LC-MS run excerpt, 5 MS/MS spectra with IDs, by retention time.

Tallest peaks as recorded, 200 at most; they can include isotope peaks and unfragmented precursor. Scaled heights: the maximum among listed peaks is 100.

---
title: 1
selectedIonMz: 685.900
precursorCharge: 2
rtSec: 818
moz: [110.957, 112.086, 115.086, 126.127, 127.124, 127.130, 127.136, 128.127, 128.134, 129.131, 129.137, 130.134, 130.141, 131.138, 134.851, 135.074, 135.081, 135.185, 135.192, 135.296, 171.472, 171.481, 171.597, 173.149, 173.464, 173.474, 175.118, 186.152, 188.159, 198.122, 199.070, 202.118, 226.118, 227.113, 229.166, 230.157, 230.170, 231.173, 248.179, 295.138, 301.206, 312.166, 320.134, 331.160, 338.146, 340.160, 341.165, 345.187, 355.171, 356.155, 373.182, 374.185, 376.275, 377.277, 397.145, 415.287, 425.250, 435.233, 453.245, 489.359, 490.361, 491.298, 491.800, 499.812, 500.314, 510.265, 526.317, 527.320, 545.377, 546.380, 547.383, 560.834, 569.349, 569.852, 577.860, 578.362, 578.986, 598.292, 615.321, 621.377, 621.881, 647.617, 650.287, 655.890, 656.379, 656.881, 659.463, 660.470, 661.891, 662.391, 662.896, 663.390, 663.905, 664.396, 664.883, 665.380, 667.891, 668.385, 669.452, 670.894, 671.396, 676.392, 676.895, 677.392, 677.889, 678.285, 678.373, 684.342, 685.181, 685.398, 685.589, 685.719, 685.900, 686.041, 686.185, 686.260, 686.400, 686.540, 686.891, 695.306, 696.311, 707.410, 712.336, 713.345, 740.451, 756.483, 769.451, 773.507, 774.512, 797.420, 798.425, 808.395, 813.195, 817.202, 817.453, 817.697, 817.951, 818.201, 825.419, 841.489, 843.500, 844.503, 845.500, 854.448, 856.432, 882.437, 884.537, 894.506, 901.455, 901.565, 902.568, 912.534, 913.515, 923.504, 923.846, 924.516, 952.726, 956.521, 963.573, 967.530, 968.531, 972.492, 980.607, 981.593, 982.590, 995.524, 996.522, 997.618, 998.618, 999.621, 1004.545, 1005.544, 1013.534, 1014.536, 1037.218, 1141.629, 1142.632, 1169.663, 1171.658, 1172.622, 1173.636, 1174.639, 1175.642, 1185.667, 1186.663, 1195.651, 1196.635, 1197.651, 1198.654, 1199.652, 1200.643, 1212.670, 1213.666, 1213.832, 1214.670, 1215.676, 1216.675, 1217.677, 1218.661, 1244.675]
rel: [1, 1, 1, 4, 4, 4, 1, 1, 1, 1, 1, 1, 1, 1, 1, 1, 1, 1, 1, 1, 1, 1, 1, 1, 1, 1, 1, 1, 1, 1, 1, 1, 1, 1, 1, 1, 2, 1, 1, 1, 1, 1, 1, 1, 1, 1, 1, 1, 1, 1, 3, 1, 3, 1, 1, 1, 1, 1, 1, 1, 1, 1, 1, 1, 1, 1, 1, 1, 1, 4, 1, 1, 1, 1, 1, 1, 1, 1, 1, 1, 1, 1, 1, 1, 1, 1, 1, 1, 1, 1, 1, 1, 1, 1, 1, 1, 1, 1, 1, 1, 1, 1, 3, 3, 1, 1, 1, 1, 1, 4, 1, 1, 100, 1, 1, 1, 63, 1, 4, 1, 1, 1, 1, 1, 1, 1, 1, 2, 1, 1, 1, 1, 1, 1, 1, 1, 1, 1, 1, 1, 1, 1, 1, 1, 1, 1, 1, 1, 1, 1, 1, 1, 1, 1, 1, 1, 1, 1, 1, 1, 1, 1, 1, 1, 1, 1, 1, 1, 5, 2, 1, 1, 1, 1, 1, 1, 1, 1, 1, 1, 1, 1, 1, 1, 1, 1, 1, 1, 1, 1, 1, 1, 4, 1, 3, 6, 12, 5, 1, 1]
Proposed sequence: [+42.0106]-SSRPQNIGIK[+229.1629]
Reliability: 99%
Elemental formula: C56[13C]4H104N17[15N]O18
Residues whose order the peaks leave open: none
Assignments: 376.275 (y1), 489.359 (y2), 546.380 (y3), 659.463 (y4), 773.507 (y5), 901.565 (y6), 998.618 (y7), 499.812 (y7++), 577.860 (y8++), 621.377 (y9++), 373.182 (b3), 598.292 (b5), 712.336 (b6), 825.419 (b7), 882.437 (b8), 995.524 (b9), 756.483 (y5-NH3), 884.537 (y6-NH3), 981.593 (y7-NH3), 491.298 (y7-NH3++), 569.349 (y8-NH3++), 199.070 (b2-H2O), 355.171 (b3-H2O), 356.155 (b3-NH3), 695.306 (b6-NH3), 808.395 (b7-NH3), 345.187 (a3), 684.342 (a6), 797.420 (a7), 854.448 (a8), 967.530 (a9), 676.895 (parent-H2O++), 685.900 (parent++), 340.160 (int PQN), 453.245 (int PQNI), 510.265 (int PQNIG), 112.086 (imm R-NH3), 230.170 (whole tag), 126.127 (reporter ion), 127.124 (reporter ion), 127.130 (reporter ion), 127.136 (reporter ion), 128.127 (reporter ion), 128.134 (reporter ion), 129.131 (reporter ion), 129.137 (reporter ion), 130.134 (reporter ion), 130.141 (reporter ion), 131.138 (reporter ion), 231.173 (whole tag iso1), 341.165 (int PQN iso1), 374.185 (b3 iso1), 377.277 (y1 iso1), 490.361 (y2 iso1), 491.800 (y7-NH3++ iso1), 500.314 (y7++ iso1), 547.383 (y3 iso1), 569.852 (y8-NH3++ iso1), 578.362 (y8++ iso1), 621.881 (y9++ iso1), 660.470 (y4 iso1), 677.392 (parent-H2O++ iso1), 677.889 (parent-H2O++ iso2), 696.311 (b6-NH3 iso1), 713.345 (b6 iso1), 774.512 (y5 iso1), 798.425 (a7 iso1), 902.568 (y6 iso1), 968.531 (a9 iso1), 982.590 (y7-NH3 iso1), 996.522 (b9 iso1), 999.621 (y7 iso1)

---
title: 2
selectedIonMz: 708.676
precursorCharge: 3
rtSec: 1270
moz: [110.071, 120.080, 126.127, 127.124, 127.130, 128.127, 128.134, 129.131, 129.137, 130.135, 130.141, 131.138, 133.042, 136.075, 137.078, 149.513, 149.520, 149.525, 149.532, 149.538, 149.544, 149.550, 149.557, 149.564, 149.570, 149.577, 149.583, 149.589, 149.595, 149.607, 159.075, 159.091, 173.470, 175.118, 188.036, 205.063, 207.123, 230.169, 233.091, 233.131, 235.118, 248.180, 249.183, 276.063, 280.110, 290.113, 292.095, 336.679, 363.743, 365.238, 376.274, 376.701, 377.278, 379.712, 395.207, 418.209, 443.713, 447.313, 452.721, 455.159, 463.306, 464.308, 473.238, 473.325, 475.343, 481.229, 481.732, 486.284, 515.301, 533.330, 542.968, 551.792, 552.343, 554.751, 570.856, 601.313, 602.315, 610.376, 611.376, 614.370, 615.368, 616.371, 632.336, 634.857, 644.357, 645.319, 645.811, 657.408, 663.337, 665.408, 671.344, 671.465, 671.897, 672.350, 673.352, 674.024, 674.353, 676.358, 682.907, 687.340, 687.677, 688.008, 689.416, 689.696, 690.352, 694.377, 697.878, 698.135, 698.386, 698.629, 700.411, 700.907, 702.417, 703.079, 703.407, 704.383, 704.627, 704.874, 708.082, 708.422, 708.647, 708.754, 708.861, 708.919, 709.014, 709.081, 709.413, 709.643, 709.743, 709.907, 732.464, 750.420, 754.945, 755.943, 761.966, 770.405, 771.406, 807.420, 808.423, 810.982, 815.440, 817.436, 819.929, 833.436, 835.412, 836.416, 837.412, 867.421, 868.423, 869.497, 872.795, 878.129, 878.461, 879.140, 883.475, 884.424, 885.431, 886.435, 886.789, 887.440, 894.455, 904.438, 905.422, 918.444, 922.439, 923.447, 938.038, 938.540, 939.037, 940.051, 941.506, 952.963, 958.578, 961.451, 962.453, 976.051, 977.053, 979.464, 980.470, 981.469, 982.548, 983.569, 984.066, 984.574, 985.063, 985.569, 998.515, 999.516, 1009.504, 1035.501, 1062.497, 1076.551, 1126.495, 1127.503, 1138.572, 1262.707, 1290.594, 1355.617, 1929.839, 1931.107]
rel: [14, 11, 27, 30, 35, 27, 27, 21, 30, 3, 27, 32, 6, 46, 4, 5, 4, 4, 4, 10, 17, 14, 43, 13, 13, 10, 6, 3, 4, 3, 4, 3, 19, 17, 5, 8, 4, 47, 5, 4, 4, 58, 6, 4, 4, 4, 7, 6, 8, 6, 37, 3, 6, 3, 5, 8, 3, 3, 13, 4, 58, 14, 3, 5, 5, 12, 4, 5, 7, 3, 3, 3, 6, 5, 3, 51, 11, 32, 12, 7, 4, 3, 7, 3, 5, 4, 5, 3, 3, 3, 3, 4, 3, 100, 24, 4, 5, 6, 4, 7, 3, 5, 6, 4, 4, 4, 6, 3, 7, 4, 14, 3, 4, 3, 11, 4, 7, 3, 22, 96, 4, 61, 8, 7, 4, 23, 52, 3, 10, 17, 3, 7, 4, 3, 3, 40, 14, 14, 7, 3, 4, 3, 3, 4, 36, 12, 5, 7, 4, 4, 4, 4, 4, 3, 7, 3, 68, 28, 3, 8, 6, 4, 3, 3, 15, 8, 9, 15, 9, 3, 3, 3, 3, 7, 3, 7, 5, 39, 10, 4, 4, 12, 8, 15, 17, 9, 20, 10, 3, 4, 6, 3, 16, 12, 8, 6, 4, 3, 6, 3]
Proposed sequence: [+229.1629]-GAGADAYSGM[+15.9949]IDC[+57.0215]FSK[+229.1629]
Reliability: 99%
Elemental formula: C85[13C]8H144N20[15N]2O30S2
Residues whose order the peaks leave open: G1-A4
Assignments: 376.274 (y1), 463.306 (y2), 610.376 (y3), 770.405 (y4), 885.431 (y5), 998.515 (y6), 486.284 (b4), 601.313 (b5), 672.350 (b6), 835.412 (b7), 922.439 (b8), 979.464 (b9), 1126.495 (b10), 376.701 (y4-H2O++), 867.421 (y5-H2O), 1138.572 (y8-CH4SO), 904.438 (b8-H2O), 961.451 (b9-H2O), 1062.497 (b10-CH4SO), 644.357 (a6), 807.420 (a7), 894.455 (a8), 687.340 (parent-CH4SO+++), 205.063 (int GM[+15.9949]), 276.063 (int DC[+57.0215]), 292.095 (int SGM[+15.9949]), 455.159 (int YSGM[+15.9949]), 120.080 (imm F), 133.042 (imm C(cam)), 136.075 (imm Y), 230.169 (whole tag), 126.127 (reporter ion), 127.124 (reporter ion), 127.130 (reporter ion), 128.127 (reporter ion), 128.134 (reporter ion), 129.131 (reporter ion), 129.137 (reporter ion), 130.135 (reporter ion), 130.141 (reporter ion), 131.138 (reporter ion), 137.078 (imm Y iso1), 377.278 (y1 iso1), 464.308 (y2 iso1), 602.315 (b5 iso1), 611.376 (y3 iso1), 673.352 (b6 iso1), 674.353 (b6 iso2), 687.677 (parent-CH4SO+++ iso1), 688.008 (parent-CH4SO+++ iso2), 771.406 (y4 iso1), 808.423 (a7 iso1), 836.416 (b7 iso1), 868.423 (y5-H2O iso1), 886.435 (y5 iso1), 887.440 (y5 iso2), 923.447 (b8 iso1), 962.453 (b9-H2O iso1), 980.470 (b9 iso1), 981.469 (b9 iso2), 999.516 (y6 iso1), 1127.503 (b10 iso1)

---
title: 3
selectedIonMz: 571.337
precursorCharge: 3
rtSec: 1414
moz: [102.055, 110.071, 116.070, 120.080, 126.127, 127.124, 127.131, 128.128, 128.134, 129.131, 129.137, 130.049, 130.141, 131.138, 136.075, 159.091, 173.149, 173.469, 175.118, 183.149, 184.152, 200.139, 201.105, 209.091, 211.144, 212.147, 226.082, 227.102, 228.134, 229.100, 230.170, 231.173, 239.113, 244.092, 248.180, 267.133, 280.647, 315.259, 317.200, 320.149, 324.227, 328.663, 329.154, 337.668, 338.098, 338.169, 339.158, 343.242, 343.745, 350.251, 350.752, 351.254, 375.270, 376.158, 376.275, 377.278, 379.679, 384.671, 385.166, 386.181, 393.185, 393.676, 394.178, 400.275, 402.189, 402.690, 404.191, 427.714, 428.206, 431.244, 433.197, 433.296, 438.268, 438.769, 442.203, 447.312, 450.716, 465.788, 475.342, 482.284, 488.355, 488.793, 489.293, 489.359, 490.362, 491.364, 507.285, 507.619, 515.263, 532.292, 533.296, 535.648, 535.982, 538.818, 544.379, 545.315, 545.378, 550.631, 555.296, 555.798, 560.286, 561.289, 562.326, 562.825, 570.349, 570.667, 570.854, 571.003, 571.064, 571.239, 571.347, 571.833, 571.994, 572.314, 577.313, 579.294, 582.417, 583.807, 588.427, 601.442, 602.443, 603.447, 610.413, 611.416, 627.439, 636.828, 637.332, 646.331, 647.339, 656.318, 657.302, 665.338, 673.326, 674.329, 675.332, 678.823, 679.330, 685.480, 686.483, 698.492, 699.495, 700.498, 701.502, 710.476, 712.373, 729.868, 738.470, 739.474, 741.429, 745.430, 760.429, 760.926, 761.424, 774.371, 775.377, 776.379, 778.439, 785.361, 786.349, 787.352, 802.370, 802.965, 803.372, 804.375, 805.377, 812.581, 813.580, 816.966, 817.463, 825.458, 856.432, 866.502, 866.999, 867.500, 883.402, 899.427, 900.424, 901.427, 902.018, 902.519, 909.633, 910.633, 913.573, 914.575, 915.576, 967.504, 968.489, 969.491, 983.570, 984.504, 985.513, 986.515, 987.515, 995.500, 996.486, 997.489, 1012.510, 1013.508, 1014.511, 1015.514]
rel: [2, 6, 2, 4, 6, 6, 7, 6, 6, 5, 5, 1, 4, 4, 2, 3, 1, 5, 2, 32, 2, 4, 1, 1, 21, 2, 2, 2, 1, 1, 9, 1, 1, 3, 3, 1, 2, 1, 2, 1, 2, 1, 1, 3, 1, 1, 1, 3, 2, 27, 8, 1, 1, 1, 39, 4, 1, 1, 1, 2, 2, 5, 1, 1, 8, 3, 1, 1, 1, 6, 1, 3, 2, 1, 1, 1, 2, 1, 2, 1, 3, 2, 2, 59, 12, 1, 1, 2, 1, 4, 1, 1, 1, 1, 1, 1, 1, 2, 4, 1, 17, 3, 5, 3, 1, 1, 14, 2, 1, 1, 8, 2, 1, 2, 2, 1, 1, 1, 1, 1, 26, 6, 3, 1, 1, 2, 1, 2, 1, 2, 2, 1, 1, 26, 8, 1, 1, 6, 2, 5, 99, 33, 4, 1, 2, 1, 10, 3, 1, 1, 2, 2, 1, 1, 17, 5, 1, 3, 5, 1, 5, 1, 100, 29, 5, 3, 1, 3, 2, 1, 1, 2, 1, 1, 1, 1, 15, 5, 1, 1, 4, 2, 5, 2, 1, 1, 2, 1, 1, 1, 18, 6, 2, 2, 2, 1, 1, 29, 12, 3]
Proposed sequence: [+229.1629]-SNENEPLPLIK[+229.1629]
Reliability: 99%
Elemental formula: C71[13C]8H132N16[15N]2O23
Residues whose order the peaks leave open: none
Assignments: 376.275 (y1), 489.359 (y2), 602.443 (y3), 699.495 (y4), 350.251 (y4++), 812.581 (y5), 909.633 (y6), 317.200 (b1), 431.244 (b2), 560.286 (b3), 674.329 (b4), 803.372 (b5), 900.424 (b6), 1013.508 (b7), 656.318 (b4-H2O), 657.302 (b4-NH3), 785.361 (b5-H2O), 786.349 (b5-NH3), 883.402 (b6-NH3), 995.500 (b7-H2O), 996.486 (b7-NH3), 532.292 (a3), 646.331 (a4), 775.377 (a5), 985.513 (a7), 183.149 (int PL-CO), 209.091 (int EP-H2O), 211.144 (int PL), 226.082 (int NE-H2O), 227.102 (int EP), 244.092 (int NE), 324.227 (int LPL), 102.055 (imm E), 230.170 (whole tag), 126.127 (reporter ion), 127.124 (reporter ion), 127.131 (reporter ion), 128.128 (reporter ion), 128.134 (reporter ion), 129.131 (reporter ion), 129.137 (reporter ion), 130.141 (reporter ion), 131.138 (reporter ion), 184.152 (int PL-CO iso1), 212.147 (int PL iso1), 231.173 (whole tag iso1), 350.752 (y4++ iso1), 351.254 (y4++ iso2), 377.278 (y1 iso1), 490.362 (y2 iso1), 491.364 (y2 iso2), 533.296 (a3 iso1), 561.289 (b3 iso1), 603.447 (y3 iso1), 647.339 (a4 iso1), 675.332 (b4 iso1), 700.498 (y4 iso1), 701.502 (y4 iso2), 776.379 (a5 iso1), 787.352 (b5-NH3 iso1), 804.375 (b5 iso1), 805.377 (b5 iso2), 813.580 (y5 iso1), 901.427 (b6 iso1), 910.633 (y6 iso1), 986.515 (a7 iso1), 987.515 (a7 iso2), 997.489 (b7-NH3 iso1), 1014.511 (b7 iso1), 1015.514 (b7 iso2)

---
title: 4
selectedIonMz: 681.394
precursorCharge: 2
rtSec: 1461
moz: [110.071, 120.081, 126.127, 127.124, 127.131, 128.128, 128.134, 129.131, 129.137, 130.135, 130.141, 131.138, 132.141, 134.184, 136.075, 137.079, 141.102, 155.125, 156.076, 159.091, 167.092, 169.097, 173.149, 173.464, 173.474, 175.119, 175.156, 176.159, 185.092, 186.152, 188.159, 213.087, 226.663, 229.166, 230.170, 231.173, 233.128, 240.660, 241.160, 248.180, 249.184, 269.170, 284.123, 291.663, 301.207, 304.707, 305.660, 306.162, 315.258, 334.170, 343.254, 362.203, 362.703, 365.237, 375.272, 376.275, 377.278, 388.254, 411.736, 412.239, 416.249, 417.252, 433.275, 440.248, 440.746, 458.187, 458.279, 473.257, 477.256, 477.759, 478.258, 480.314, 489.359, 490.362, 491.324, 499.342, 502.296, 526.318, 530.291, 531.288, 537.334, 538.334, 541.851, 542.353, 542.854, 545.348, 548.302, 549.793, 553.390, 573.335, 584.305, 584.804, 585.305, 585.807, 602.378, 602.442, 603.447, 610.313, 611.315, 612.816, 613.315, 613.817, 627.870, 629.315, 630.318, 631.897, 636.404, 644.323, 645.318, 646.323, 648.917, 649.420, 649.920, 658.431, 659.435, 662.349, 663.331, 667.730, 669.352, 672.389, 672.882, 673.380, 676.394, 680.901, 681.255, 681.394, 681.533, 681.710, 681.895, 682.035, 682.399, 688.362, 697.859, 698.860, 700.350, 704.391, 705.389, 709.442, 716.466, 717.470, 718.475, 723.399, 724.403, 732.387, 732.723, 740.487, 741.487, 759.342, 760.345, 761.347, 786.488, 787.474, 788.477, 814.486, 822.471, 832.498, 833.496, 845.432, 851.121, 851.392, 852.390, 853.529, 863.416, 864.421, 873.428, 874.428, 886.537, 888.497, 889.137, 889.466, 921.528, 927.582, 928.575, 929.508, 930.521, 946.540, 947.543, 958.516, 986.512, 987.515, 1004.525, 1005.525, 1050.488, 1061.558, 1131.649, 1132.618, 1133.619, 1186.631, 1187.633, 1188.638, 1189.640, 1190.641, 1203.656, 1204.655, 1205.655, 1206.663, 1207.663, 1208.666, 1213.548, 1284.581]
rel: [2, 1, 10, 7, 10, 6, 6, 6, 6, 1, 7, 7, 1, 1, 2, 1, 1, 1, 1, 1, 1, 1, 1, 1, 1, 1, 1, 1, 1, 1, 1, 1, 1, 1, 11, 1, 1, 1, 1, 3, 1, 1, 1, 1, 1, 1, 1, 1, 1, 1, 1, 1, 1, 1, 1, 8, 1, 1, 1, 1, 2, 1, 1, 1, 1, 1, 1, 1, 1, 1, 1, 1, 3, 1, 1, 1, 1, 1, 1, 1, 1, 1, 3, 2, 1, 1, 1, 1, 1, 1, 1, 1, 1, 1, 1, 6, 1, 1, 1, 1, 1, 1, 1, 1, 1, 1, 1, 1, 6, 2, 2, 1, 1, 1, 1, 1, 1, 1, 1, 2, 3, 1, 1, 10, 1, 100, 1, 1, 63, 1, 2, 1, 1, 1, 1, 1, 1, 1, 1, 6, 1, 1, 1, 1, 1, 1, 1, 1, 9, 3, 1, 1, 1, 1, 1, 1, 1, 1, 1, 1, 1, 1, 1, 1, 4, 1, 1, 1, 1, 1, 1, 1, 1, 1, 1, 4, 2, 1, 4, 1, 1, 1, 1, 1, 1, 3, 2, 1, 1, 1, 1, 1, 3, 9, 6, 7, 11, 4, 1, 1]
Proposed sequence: [+229.1629]-WNDDIIK[+229.1629]
Reliability: 99%
Elemental formula: C57[13C]8H102N12[15N]2O17
Residues whose order the peaks leave open: none
Assignments: 376.275 (y1), 489.359 (y2), 602.442 (y3), 717.470 (y4), 832.498 (y5), 946.540 (y6), 416.249 (b1), 530.291 (b2), 645.318 (b3), 760.345 (b4), 873.428 (b5), 986.512 (b6), 814.486 (y5-H2O), 929.508 (y6-NH3), 388.254 (a1), 502.296 (a2), 845.432 (a5), 958.516 (a6), 672.389 (parent-H2O++), 672.882 (parent-NH3++), 681.394 (parent++), 458.187 (int NDDI), 159.091 (imm W), 230.170 (whole tag), 126.127 (reporter ion), 127.124 (reporter ion), 127.131 (reporter ion), 128.128 (reporter ion), 128.134 (reporter ion), 129.131 (reporter ion), 129.137 (reporter ion), 130.135 (reporter ion), 130.141 (reporter ion), 131.138 (reporter ion), 132.141 (reporter ion iso1), 231.173 (whole tag iso1), 377.278 (y1 iso1), 417.252 (b1 iso1), 490.362 (y2 iso1), 603.447 (y3 iso1), 646.323 (b3 iso1), 673.380 (parent-NH3++ iso1), 681.895 (parent++ iso1), 682.399 (parent++ iso2), 718.475 (y4 iso1), 761.347 (b4 iso1), 833.496 (y5 iso1), 874.428 (b5 iso1), 947.543 (y6 iso1), 987.515 (b6 iso1)

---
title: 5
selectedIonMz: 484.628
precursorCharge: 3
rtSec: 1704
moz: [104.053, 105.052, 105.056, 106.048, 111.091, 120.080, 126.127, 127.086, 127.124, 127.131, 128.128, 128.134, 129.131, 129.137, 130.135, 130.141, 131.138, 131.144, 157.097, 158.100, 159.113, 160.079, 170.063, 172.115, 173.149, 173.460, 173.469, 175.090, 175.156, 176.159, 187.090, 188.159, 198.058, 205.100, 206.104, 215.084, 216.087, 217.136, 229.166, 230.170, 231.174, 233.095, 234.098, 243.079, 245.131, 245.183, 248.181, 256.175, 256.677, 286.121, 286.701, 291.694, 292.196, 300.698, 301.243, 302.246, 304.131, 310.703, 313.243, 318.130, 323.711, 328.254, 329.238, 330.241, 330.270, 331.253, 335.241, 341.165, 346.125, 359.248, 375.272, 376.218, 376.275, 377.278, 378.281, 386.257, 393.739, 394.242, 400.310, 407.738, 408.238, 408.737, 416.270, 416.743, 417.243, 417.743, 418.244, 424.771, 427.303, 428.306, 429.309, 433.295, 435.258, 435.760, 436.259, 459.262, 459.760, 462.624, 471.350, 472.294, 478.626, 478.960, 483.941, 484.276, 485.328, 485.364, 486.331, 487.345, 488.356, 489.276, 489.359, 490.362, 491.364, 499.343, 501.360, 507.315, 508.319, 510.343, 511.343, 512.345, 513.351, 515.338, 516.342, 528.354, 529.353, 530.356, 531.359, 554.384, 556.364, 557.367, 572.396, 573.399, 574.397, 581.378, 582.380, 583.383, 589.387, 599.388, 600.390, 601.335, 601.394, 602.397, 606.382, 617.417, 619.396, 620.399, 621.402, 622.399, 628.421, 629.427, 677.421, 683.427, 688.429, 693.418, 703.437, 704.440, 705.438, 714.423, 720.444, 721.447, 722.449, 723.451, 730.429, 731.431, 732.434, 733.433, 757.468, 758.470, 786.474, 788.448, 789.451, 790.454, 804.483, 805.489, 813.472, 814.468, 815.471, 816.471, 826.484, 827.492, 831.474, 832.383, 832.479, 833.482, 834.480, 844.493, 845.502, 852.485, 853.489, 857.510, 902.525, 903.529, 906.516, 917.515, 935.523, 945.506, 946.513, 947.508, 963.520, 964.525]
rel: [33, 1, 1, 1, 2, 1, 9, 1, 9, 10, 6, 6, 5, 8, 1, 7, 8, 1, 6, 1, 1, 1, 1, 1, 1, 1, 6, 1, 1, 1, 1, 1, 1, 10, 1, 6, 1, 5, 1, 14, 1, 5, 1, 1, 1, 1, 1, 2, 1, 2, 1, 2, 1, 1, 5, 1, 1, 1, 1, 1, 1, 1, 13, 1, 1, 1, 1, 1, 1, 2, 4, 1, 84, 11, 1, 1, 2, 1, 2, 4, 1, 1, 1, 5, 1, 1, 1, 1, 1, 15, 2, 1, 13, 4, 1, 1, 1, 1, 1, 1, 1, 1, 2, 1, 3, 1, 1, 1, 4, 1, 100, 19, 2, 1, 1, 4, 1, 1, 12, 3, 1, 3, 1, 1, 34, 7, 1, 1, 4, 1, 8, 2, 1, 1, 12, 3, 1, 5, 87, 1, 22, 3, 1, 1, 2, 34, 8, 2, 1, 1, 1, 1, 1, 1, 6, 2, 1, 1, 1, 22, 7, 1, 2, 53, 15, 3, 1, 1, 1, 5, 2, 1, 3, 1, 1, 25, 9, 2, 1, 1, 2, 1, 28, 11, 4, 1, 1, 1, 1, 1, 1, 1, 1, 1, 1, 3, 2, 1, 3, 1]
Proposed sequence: [+229.1629]-VVTAMTMLK[+229.1629]
Reliability: 99%
Elemental formula: C59[13C]8H120N12[15N]2O16S2
Residues whose order the peaks leave open: none
Assignments: 376.275 (y1), 489.359 (y2), 245.183 (y2++), 620.399 (y3), 310.703 (y3++), 721.447 (y4), 852.485 (y5), 329.238 (b1), 428.306 (b2), 529.353 (b3), 600.390 (b4), 731.431 (b5), 832.479 (b6), 963.520 (b7), 359.248 (y1-NH3), 471.350 (y2-H2O), 703.437 (y4-H2O), 511.343 (b3-H2O), 582.380 (b4-H2O), 814.468 (b6-H2O), 945.506 (b7-H2O), 301.243 (a1), 400.310 (a2), 501.360 (a3), 572.396 (a4), 804.483 (a6), 935.523 (a7), 478.626 (parent-H2O+++), 205.100 (int MT-CO), 215.084 (int MT-H2O), 217.136 (int ML-CO), 233.095 (int MT), 245.131 (int ML), 286.121 (int TAM-H2O), 304.131 (int TAM), 104.053 (imm M), 230.170 (whole tag), 126.127 (reporter ion), 127.124 (reporter ion), 127.131 (reporter ion), 128.128 (reporter ion), 128.134 (reporter ion), 129.131 (reporter ion), 129.137 (reporter ion), 130.135 (reporter ion), 130.141 (reporter ion), 131.138 (reporter ion), 131.144 (reporter ion), 105.056 (imm M iso1), 206.104 (int MT-CO iso1), 216.087 (int MT-H2O iso1), 231.174 (whole tag iso1), 234.098 (int MT iso1), 302.246 (a1 iso1), 330.241 (b1 iso1), 377.278 (y1 iso1), 378.281 (y1 iso2), 429.309 (b2 iso1), 478.960 (parent-H2O+++ iso1), 490.362 (y2 iso1), 491.364 (y2 iso2), 512.345 (b3-H2O iso1), 513.351 (b3-H2O iso2), 530.356 (b3 iso1), 531.359 (b3 iso2), 573.399 (a4 iso1), 583.383 (b4-H2O iso1), 601.394 (b4 iso1), 602.397 (b4 iso2), 621.402 (y3 iso1), 704.440 (y4-H2O iso1), 705.438 (y4-H2O iso2), 722.449 (y4 iso1), 723.451 (y4 iso2), 732.434 (b5 iso1), 733.433 (b5 iso2), 805.489 (a6 iso1), 815.471 (b6-H2O iso1), 816.471 (b6-H2O iso2), 833.482 (b6 iso1), 834.480 (b6 iso2), 853.489 (y5 iso1), 946.513 (b7-H2O iso1), 947.508 (b7-H2O iso2), 964.525 (b7 iso1)

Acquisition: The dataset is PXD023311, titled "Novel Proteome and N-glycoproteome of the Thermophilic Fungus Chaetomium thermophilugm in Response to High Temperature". Source organism: Thermochaetoides thermophila. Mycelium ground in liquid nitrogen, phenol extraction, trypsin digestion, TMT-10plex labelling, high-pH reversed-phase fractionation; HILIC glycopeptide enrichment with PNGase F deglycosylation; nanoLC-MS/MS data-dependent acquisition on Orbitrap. Sample conditions: strain: CGMCC 3.17990; material: mycelium; medium: CCM medium; time: 3 days growth; temperature: 30, 50 and 55 °C mixed in one TMT set; fraction: 16. The enzyme used for digestion was trypsin. For these measurements the instrument was Q Exactive Plus and fragmentation was done by HCD.